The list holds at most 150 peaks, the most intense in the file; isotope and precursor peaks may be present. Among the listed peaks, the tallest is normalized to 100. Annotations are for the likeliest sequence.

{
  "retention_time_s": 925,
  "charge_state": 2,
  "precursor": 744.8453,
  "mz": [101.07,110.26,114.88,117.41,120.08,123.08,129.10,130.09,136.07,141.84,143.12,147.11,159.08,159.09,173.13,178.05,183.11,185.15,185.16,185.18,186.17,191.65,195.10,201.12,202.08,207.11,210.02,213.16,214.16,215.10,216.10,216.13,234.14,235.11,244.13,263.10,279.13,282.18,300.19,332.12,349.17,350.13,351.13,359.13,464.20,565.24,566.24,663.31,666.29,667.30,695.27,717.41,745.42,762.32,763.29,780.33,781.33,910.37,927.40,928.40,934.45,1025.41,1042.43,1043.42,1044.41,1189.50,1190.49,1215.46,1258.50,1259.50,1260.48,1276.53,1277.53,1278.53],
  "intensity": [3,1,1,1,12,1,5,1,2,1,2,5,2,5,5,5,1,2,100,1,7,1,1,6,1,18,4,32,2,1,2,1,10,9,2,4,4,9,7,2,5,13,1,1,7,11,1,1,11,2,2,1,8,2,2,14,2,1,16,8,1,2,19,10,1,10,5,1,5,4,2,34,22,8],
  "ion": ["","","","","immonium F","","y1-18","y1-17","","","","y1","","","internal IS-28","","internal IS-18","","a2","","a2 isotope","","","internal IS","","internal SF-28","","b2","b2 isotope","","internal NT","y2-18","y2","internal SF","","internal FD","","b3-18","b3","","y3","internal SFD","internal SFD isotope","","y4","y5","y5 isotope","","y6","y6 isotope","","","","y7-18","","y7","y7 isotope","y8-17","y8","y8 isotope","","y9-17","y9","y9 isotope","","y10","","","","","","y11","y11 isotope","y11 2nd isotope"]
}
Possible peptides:
- VISFDFNTTDDSK (99%)
Modifications: none | Theoretical neutral mass: 1487.6780 Da | Cleavages seen: 11 of 12 | Organism: Dictyostelium discoideum | Measured neutral mass: 1487.676 Da

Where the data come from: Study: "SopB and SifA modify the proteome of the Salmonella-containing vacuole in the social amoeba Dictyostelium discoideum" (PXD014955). Species listed for the study: Dictyostelium discoideum and Salmonella enterica subsp. enterica serovar Typhimurium str. 14028S. Vacuole-enriched fractions run on NuPAGE 4-12% gel, each lane cut into 10 slices, reduced, alkylated, in-gel trypsin digestion, C18 desalting; nano-LC (EASY-nLC 1000, 15 cm C18, 30 min gradient) on Q Exactive Plus, DDA top-10 HCD. Recorded for this sample: fraction: gel slice 1. Proteolytic enzyme: trypsin. Fragment ions were generated by HCD.